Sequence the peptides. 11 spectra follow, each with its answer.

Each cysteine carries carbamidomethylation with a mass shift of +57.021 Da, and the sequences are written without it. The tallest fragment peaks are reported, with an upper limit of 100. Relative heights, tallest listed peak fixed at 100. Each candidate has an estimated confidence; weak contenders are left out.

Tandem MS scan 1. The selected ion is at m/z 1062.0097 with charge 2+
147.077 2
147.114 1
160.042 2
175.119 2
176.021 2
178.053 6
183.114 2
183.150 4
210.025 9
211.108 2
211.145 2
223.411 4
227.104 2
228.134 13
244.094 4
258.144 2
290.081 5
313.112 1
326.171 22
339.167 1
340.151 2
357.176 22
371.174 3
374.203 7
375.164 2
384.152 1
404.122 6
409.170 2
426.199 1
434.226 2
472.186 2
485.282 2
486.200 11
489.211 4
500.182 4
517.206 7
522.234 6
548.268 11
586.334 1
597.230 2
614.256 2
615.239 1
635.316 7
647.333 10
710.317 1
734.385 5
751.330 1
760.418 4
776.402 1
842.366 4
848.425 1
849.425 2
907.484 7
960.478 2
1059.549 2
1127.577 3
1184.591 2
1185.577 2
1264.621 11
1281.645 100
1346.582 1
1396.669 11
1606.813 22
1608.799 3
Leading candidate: LNECPLDPGGYFIVNGTEK, 99%
Assigned peaks:
147.114 → y_1
183.150 → internal PL-28
211.108 → b_2-17
211.145 → internal PL
228.134 → b_2
244.094 → internal NE
258.144 → y_2-18
290.081 → internal EC
326.171 → internal PLD
339.167 → b_3-18
340.151 → b_3-17
357.176 → b_3
371.174 → internal CPL
375.164 → internal PGGY
404.122 → internal NEC
434.226 → y_4
486.200 → internal CPLD
489.211 → a_4
500.182 → b_4-17
517.206 → b_4
522.234 → internal PGGYF
548.268 → y_5
597.230 → b_5-17
614.256 → b_5
635.316 → internal PGGYFI
647.333 → y_6
710.317 → b_6-17
760.418 → y_7
842.366 → b_7
907.484 → y_8
1127.577 → y_10
1184.591 → y_11
1264.621 → y_12-17
1281.645 → y_12
1346.582 → b_12-17
1396.669 → y_13
1606.813 → y_15

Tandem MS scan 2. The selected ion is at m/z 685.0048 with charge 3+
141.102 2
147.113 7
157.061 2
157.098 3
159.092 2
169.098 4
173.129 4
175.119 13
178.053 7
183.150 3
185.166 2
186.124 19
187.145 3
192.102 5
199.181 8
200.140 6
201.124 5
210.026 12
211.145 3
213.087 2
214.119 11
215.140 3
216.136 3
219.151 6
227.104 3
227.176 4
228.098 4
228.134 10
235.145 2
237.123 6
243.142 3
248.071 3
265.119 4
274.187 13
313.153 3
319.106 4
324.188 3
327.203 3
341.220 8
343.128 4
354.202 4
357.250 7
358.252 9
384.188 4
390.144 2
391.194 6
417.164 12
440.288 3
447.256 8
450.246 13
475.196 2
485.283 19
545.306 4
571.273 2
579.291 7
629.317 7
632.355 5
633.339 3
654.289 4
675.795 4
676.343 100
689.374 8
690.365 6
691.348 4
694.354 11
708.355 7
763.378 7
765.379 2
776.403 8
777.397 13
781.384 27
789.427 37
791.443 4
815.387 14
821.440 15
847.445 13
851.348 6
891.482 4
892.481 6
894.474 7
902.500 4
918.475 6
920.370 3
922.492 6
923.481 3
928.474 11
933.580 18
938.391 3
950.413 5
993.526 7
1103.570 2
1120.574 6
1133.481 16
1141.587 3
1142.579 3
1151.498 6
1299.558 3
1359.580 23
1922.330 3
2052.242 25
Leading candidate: NVSKFDGSDNSILPEGAFR, 99%
Assigned peaks:
175.119 → y_1
186.124 → a_2
214.119 → b_2
450.246 → y_4
579.291 → y_5
676.343 → y_6
691.348 → b_6
789.427 → y_7
1133.481 → b_11-18
1151.498 → b_11

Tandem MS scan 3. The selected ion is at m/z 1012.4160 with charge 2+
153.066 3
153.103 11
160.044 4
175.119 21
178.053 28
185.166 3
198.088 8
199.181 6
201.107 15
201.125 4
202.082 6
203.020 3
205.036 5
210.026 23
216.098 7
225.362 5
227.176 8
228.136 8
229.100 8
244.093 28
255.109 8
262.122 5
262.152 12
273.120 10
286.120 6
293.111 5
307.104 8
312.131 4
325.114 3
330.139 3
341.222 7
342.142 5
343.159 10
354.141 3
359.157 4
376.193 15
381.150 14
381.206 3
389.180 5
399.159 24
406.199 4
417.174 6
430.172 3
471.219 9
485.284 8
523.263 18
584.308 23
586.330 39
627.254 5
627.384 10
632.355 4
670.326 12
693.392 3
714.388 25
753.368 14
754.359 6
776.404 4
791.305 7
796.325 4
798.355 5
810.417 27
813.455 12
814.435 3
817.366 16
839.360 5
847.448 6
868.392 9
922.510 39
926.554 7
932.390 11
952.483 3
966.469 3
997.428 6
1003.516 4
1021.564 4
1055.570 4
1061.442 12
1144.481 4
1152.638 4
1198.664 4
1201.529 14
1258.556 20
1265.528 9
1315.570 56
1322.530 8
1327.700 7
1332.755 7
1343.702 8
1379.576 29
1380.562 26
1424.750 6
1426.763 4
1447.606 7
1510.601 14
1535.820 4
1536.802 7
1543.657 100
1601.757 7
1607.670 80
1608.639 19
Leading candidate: GSAGGSPMGGGFEDM[+15.9949]FFNSR, 99%
Assigned peaks:
175.119 → y_1
198.088 → b_3-18
202.082 → internal GGS
216.098 → b_3
255.109 → b_4-18
262.152 → y_2
273.120 → b_4
286.120 → internal PMG
312.131 → b_5-18
330.139 → b_5
376.193 → y_3
389.180 → a_6
399.159 → b_6-18
417.174 → b_6
523.263 → y_4
627.254 → b_8-18
670.326 → y_5
753.368 → y_6-64
817.366 → y_6
868.392 → y_7-64
932.390 → y_7
1061.442 → y_8
1201.529 → y_10-64
1258.556 → y_11-64
1265.528 → y_10
1315.570 → y_12-64
1322.530 → y_11
1379.576 → y_12
1510.601 → y_13
1543.657 → y_14-64
1607.670 → y_14

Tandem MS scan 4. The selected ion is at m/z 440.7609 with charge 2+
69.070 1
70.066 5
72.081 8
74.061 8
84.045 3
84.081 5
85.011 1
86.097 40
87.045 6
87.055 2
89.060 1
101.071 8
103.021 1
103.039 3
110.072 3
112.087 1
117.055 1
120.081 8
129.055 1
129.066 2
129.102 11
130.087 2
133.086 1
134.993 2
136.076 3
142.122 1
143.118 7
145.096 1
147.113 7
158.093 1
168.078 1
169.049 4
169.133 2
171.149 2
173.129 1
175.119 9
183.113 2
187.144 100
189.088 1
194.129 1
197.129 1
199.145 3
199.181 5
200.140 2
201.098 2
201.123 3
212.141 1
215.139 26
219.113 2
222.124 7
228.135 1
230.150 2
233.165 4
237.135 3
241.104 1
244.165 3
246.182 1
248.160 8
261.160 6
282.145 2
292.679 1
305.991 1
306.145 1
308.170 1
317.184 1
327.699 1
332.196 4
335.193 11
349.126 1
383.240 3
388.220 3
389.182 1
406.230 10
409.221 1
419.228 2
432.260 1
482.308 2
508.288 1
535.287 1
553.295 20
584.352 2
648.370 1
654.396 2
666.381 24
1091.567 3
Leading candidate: TLIFASTK, 99%
Assigned peaks:
74.061 → a_1
84.081 → imm. K-17
86.097 → imm. L/I
120.081 → imm. F
129.102 → y_1-18
130.087 → y_1-17
147.113 → y_1
187.144 → a_2
189.088 → internal ST
197.129 → b_2-18
215.139 → b_2
219.113 → internal FA
230.150 → y_2-18
233.165 → internal IF-28
248.160 → y_2
261.160 → internal IF
306.145 → internal FAS
317.184 → y_3-18
332.196 → internal IFA
335.193 → y_3
388.220 → y_4-18
406.230 → y_4
419.228 → internal IFAS
535.287 → y_5-18
553.295 → y_5
648.370 → y_6-18
666.381 → y_6

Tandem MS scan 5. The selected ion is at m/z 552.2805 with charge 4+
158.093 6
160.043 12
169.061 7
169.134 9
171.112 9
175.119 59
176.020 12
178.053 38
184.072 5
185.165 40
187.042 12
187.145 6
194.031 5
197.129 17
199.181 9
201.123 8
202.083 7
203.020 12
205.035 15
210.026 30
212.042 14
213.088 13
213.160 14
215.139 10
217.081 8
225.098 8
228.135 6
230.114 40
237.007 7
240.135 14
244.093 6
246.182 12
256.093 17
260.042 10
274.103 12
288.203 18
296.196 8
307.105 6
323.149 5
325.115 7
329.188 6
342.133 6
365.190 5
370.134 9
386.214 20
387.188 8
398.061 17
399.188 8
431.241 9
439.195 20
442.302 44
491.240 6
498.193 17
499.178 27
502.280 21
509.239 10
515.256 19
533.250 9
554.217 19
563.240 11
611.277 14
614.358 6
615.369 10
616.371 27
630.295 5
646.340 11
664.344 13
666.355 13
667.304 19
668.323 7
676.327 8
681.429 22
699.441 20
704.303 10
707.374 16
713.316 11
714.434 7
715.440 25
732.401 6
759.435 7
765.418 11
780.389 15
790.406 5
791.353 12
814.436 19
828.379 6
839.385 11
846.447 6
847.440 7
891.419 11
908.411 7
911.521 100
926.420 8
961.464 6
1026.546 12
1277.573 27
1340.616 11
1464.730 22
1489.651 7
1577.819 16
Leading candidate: QGSNELLDSHVDPDEKPVVK, 90%
Assigned peaks:
158.093 → a_2
169.061 → b_2-17
246.182 → y_2
256.093 → b_3-17
296.196 → internal PVV
370.134 → b_4-17
439.195 → internal DSHV
442.302 → y_4
498.193 → b_5-18
499.178 → b_5-17
611.277 → b_6-18
666.355 → y_12-18(2+)
681.429 → y_6-18
699.441 → y_6
839.385 → b_8-18
911.521 → y_8
926.420 → b_9-18
1026.546 → y_9
1277.573 → b_12-18
1464.730 → y_13
1489.651 → b_14-18
1577.819 → y_14

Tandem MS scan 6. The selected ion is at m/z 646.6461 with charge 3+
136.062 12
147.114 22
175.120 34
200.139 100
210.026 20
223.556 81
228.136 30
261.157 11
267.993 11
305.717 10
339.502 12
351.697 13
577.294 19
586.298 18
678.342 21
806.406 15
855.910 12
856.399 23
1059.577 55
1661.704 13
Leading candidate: NLCTEKEKEQTTSQNK, 90%
Assigned peaks:
147.114 → y_1
200.139 → a_2
228.136 → b_2
261.157 → y_2
577.294 → y_5
678.342 → y_6
806.406 → y_7
855.910 → y_14(2+)

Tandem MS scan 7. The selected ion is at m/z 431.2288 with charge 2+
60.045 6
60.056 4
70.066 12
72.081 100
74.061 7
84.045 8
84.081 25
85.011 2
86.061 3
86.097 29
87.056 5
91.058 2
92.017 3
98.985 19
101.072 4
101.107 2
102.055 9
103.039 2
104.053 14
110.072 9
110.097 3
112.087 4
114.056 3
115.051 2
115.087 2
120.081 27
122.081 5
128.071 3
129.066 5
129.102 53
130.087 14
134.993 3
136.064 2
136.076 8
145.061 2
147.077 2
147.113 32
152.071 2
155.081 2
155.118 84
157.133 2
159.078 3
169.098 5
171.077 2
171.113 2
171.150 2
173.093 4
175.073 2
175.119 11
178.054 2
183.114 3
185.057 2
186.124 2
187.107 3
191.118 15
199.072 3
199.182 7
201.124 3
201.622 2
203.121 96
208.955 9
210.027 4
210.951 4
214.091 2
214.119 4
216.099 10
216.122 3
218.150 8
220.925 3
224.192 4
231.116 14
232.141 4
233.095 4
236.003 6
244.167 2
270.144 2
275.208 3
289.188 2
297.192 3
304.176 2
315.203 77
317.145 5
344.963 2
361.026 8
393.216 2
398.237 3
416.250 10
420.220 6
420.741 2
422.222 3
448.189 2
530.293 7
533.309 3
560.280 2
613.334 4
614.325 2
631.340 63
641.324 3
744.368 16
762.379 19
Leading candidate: VMTNTPAK, 99%
Assigned peaks:
70.066 → imm. P
72.081 → imm. V
74.061 → imm. T
84.081 → imm. K-17
87.056 → imm. N
101.107 → imm. K
104.053 → imm. M
129.102 → y_1-18
130.087 → y_1-17
147.113 → y_1
169.098 → internal PA
201.124 → y_2-17
203.121 → a_2
216.099 → internal TN
218.150 → y_2
231.116 → b_2
233.095 → internal MT
270.144 → internal TPA
297.192 → y_3-18
315.203 → y_3
317.145 → internal TNT
398.237 → y_4-18
416.250 → y_4
422.222 → p-18(2+)
448.189 → internal MTNT
530.293 → y_5
613.334 → y_6-18
631.340 → y_6
744.368 → y_7-18
762.379 → y_7

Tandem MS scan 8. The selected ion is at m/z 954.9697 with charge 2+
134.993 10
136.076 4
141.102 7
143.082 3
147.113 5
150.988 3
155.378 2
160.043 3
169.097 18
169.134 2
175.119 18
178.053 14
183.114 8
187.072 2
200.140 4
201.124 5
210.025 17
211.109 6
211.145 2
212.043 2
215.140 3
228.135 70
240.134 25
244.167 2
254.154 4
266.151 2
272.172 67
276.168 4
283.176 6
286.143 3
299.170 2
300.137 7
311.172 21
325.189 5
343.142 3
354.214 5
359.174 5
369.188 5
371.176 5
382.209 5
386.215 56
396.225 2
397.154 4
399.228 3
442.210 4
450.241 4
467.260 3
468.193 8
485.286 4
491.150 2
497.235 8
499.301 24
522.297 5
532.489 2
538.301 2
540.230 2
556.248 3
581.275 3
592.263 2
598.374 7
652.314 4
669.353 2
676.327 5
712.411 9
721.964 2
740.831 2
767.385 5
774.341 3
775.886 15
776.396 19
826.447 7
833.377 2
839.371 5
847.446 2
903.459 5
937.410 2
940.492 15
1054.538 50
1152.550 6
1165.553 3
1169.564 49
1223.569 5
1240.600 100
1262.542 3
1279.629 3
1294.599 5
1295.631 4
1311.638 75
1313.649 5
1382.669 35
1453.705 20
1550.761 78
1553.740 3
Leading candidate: LNMPAAAADNNNNVINPR, 99%
Assigned peaks:
141.102 → internal PA-28
143.082 → internal AA
169.097 → internal PA
175.119 → y_1
187.072 → internal AD
200.140 → a_2
211.109 → b_2-17
228.135 → b_2
240.134 → internal PAA
272.172 → y_2
300.137 → internal MPA
311.172 → internal PAAA
325.189 → internal INP
343.142 → internal NMP
359.174 → b_3
369.188 → y_3-17
371.176 → internal MPAA
382.209 → internal PAAAA
386.215 → y_3
497.235 → internal PAAAAD
499.301 → y_4
581.275 → b_6-17
598.374 → y_5
652.314 → b_7-17
712.411 → y_6
775.886 → y_15(2+)
826.447 → y_7
940.492 → y_8
1054.538 → y_9
1152.550 → y_10-17
1169.564 → y_10
1223.569 → y_11-17
1240.600 → y_11
1294.599 → y_12-17
1311.638 → y_12
1382.669 → y_13
1453.705 → y_14
1550.761 → y_15

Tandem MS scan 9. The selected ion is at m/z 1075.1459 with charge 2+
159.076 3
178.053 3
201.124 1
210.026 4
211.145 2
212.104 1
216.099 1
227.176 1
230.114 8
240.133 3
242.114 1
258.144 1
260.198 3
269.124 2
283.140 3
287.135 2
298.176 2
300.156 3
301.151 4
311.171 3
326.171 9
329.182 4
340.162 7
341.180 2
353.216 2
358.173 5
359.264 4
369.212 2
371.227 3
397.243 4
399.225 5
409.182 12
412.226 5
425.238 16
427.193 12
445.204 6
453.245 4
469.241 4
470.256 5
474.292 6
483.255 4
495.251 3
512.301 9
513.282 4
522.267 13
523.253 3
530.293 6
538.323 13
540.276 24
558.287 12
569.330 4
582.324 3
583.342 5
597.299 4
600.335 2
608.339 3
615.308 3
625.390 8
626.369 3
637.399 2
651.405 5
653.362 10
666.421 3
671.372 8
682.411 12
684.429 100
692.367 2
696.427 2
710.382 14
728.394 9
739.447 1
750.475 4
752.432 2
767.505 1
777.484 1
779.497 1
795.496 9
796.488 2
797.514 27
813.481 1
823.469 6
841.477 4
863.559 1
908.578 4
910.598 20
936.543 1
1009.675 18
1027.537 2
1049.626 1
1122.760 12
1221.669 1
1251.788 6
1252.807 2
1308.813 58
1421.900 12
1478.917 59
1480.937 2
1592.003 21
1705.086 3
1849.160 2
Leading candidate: SAAAGSLIGIGEIVLLPLDVLK, 99%
Assigned peaks:
159.076 → b_2
201.124 → internal SL
211.145 → internal LP
212.104 → b_3-18
216.099 → internal AGS
227.176 → internal LI
230.114 → b_3
240.133 → internal GSL-18
258.144 → internal GSL
260.198 → y_2
283.140 → b_4-18
287.135 → internal AAGS
300.156 → internal IGE
301.151 → b_4
326.171 → internal PLD
329.182 → internal AGSL
340.162 → b_5-18
358.173 → b_5
359.264 → y_3
371.227 → internal GSLI
399.225 → internal GEIV
425.238 → internal PLDV
427.193 → b_6-18
445.204 → b_6
474.292 → y_4
530.293 → a_7
538.323 → internal PLDVL
540.276 → b_7-18
558.287 → b_7
653.362 → b_8-18
666.421 → y_6-18
671.372 → b_8
684.429 → y_6
710.382 → b_9-18
728.394 → b_9
779.497 → y_7-18
797.514 → y_7
813.481 → a_10
823.469 → b_10-18
841.477 → b_10
910.598 → y_8
1027.537 → b_12
1251.788 → y_11
1308.813 → y_12
1421.900 → y_13
1478.917 → y_14
1592.003 → y_15
1705.086 → y_16

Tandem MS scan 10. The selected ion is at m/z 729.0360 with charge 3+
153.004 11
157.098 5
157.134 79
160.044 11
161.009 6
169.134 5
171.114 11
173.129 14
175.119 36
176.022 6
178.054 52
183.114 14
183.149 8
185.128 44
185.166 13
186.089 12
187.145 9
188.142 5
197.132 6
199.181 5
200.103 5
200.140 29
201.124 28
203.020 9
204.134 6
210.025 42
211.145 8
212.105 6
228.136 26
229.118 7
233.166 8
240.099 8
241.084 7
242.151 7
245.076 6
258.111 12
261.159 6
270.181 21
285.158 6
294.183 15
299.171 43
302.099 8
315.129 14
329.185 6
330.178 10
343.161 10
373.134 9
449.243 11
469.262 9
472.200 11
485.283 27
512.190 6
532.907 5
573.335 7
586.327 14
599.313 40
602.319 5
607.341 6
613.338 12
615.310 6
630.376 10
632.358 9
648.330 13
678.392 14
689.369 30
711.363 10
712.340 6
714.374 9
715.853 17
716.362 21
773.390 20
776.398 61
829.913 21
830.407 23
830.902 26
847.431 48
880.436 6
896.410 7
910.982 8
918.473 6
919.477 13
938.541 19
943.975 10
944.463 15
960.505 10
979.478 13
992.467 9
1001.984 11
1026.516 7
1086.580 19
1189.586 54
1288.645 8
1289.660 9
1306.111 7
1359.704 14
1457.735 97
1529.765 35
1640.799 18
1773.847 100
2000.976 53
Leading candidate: AINIDEVSQEPMLDADRLR, 99%
Assigned peaks:
157.134 → a_2
175.119 → y_1
185.128 → b_2
299.171 → b_3
302.099 → internal DAD
343.161 → internal NID
599.313 → y_10-18(2+)
613.338 → y_5-17
630.376 → y_5
715.853 → y_12(2+)
829.913 → y_14(2+)
943.975 → y_16(2+)
992.467 → y_17-17(2+)
1086.580 → y_9
1529.765 → y_13
1640.799 → y_14-18
1773.847 → y_15
2000.976 → y_17

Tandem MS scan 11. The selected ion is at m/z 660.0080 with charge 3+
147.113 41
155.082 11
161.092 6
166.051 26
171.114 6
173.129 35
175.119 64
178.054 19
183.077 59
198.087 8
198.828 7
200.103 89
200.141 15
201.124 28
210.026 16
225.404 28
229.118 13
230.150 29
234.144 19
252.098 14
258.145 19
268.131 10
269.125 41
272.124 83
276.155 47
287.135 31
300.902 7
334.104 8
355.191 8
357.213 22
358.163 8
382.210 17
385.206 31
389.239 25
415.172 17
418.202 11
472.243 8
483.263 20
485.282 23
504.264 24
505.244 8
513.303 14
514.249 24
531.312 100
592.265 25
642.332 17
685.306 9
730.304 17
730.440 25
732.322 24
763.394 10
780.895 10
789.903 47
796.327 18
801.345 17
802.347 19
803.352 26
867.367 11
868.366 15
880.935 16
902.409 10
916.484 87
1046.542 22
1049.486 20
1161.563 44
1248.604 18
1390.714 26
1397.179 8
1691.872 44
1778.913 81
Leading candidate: AQSISTTKDSNDAKPSTVK, 99%
Assigned peaks:
147.113 → y_1
183.077 → b_2-17
200.103 → b_2
269.125 → b_3-18
287.135 → b_3
357.213 → y_7-17(2+)
382.210 → b_4-18
385.206 → internal PSTV
513.303 → y_5-18
531.312 → y_5
730.440 → y_7
780.895 → y_15-18(2+)
789.903 → y_15(2+)
1046.542 → y_10
1161.563 → y_11
1390.714 → y_13
1691.872 → y_16
1778.913 → y_17

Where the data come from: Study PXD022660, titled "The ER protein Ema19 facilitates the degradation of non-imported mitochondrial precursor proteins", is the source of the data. The study's record names Chlamydomonas reinhardtii and Saccharomyces cerevisiae. Digest: trypsin. Spectra were acquired on Q Exactive HF. The peak lists were processed by MaxQuant, which moves fragments of known charge to their 1+ m/z.